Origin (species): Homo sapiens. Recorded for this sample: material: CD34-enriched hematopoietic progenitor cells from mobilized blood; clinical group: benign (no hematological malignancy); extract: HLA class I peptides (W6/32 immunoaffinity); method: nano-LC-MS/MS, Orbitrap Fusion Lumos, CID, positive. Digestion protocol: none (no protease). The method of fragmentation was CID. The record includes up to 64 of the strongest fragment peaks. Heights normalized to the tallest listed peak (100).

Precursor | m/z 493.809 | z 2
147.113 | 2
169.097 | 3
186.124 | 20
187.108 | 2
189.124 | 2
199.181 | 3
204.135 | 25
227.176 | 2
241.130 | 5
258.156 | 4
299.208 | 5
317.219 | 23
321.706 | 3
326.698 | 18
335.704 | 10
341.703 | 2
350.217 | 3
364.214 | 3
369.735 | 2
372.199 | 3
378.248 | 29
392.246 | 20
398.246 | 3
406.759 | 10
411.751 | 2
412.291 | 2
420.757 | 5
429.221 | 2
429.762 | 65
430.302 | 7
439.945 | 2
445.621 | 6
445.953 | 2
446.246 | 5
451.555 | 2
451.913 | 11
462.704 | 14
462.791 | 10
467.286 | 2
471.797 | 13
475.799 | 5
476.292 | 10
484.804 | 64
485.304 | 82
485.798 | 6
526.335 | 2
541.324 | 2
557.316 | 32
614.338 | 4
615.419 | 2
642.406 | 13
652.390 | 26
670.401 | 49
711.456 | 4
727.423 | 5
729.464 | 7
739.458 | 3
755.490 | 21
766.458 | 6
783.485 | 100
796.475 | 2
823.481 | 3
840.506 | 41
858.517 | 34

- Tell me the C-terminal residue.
  Lysine, written K.

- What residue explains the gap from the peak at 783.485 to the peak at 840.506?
  The gap amounts to 57.021; the matching residue is glycine (G) at residue mass 57.021.

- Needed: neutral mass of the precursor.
  985.603 Da, calculated as (m/z − 1.00728) × 2.

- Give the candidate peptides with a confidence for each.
    TRNGKIIGK, probability 99%

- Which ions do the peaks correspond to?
  783.485  b7
484.804  prec-H2O^2+
670.401  b6
840.506  b8
557.316  b5
652.390  b6-H2O
204.135  y2
317.219  y3
755.490  a7
392.246  b7^2+
186.124  y2-H2O
326.698  b6-H2O^2+
642.406  a6
335.704  b6^2+
430.302  y4
729.464  y7
766.458  b7-NH3
420.757  b8^2+
299.208  y3-H2O
241.130  b2-NH3
258.156  b2
823.481  b8-NH3
199.181  internal-II-CO
372.199  b3
429.221  b4
147.113  y1
411.751  b8-H2O^2+
227.176  internal-II
615.419  y6
187.108  y2-NH3
412.291  y4-H2O

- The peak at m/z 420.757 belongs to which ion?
  Assignment for m/z 420.757: b8^2+, i.e. the first 8 residues (TRNGKIIG), charge 2+.

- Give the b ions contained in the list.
  b2, b3, b4, b5, b6, b7 and b8.

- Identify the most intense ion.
  Identity of m/z 783.485: b7 - the first 7 residues (TRNGKII), charge 1+.

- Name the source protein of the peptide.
  SPRY domain-containing protein 3 (SPRYD3, Q8NCJ5), residues 402 to 410.